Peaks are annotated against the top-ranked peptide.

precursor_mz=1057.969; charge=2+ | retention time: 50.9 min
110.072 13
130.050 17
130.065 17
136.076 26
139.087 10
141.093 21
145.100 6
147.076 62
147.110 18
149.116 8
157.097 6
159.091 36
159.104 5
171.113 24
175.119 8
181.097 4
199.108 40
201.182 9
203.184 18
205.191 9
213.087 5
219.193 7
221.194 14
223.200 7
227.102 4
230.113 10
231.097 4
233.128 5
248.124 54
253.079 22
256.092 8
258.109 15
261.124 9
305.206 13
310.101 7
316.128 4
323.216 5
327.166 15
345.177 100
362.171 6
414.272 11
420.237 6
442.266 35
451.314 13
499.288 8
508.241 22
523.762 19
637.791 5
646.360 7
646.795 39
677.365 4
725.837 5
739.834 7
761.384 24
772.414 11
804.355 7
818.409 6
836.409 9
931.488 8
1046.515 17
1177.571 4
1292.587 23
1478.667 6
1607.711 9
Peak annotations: 147.076 -> y1; 248.124 -> y2; 345.177 -> y3; 508.241 -> y4; 442.266 -> b1; 499.288 -> b2; 646.360 -> b3; 761.384 -> b4; 818.409 -> b5; 931.488 -> b6; 1046.515 -> b7; 523.762 -> b7++; 1177.571 -> b8; 1292.587 -> b9; 646.795 -> b9++; 1478.667 -> b10; 739.834 -> b10++; 1607.711 -> b11; 804.355 -> b11++; 130.050 -> y1-NH3; 230.113 -> y2-H2O; 231.097 -> y2-NH3; 327.166 -> y3-H2O; 637.791 -> b9-H2O++; 414.272 -> a1; 171.113 -> int. GL; 181.097 -> int. PT-H2O; 199.108 -> int. PT; 233.128 -> int. YP-CO; 261.124 -> int. YP; 316.128 -> int. WE; 362.171 -> int. YPT; 110.072 -> H immonium; 136.076 -> Y immonium; 159.091 -> W immonium
Possible sequences:
1. [iTRAQ8plex]-HGFDGLDMDWEYPTQ - very strong, 99%
Molecular formula: C88[13C]7H131N22[15N]O30S | Monoisotopic mass: 2113.9358 Da | Share of listed intensity explained: 70% | Backbone bonds with an ion: 14 of 14 | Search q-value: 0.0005 | Neutral mass: 2113.923 Da | Order taken from the database: none

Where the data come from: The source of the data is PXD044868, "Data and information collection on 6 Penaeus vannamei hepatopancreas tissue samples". Organism(s): Penaeus vannamei. Sample details: material: hepatopancreas; treatment: white spot syndrome virus infection; time: 12 h post infection. The sample was digested using trypsin. MS used: Q Exactive HF.